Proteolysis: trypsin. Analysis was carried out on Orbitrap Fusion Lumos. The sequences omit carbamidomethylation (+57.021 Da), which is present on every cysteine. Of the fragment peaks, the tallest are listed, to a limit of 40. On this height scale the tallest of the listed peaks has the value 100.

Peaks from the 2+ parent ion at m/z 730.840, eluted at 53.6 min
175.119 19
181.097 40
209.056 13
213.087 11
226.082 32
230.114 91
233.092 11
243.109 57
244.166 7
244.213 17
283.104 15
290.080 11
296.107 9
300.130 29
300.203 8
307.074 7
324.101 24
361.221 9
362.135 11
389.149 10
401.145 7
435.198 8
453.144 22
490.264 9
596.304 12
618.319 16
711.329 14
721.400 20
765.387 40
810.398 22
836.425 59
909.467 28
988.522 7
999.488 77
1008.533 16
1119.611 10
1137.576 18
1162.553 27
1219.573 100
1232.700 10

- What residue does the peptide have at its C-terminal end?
  Lysine (K).

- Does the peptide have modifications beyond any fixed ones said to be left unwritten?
  The answer is no.

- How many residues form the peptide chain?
  Length: 12 residues.

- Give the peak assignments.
  596.304 y5 | 711.329 y6 | 810.398 y7 | 909.467 y8 | 1008.533 y9 | 1137.576 y10 | 324.101 b2 | 453.144 b3 | 296.107 a2

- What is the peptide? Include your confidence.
  YCEVVVDNSFTK (0.99)

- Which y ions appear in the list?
  y5, y6, y7, y8, y9 and y10.

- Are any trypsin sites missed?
  Missed sites: 0.